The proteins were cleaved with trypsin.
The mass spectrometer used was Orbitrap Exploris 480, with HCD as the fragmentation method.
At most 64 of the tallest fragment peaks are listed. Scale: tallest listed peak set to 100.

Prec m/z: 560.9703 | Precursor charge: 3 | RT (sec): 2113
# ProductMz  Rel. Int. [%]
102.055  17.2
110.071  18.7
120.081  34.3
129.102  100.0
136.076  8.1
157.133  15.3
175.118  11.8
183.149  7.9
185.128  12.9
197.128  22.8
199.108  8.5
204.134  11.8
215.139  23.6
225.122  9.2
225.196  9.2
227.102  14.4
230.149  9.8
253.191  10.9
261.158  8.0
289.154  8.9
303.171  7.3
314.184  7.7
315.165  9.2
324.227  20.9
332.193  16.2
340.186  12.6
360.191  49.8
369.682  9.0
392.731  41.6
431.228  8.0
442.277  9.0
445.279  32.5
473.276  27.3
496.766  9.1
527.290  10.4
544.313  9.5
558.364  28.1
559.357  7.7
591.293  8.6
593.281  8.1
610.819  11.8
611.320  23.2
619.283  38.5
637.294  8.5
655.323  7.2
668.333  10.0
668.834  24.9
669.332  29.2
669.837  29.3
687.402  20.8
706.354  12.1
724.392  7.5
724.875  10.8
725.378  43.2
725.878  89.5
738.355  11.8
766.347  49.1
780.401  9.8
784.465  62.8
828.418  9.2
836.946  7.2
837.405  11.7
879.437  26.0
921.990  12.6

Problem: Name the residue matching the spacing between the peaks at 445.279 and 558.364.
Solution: The observed gap, 113.085, agrees with the residue mass of leucine or isoleucine (L/I), 113.084.

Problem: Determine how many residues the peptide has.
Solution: The peptide is 14 residues long.

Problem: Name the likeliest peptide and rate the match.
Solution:
1) ELEQHFLPELLQGK (confidence 99%)

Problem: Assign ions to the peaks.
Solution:
- a1, 102.055
- imm H, 110.071
- imm F, 120.081
- y1-H2O, 129.102
- y2, 204.134
- a2, 215.139
- b2-H2O, 225.122
- y3-H2O, 314.184
- y3-NH3, 315.165
- y3, 332.193
- int LPE, 340.186
- y7^2+, 392.731
- y4, 445.279
- y5, 558.364
- b5-H2O, 619.283
- b5, 637.294
- y6, 687.402
- b6-H2O, 766.347
- y7, 784.465
- b7-H2O, 879.437

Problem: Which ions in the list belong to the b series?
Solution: b5.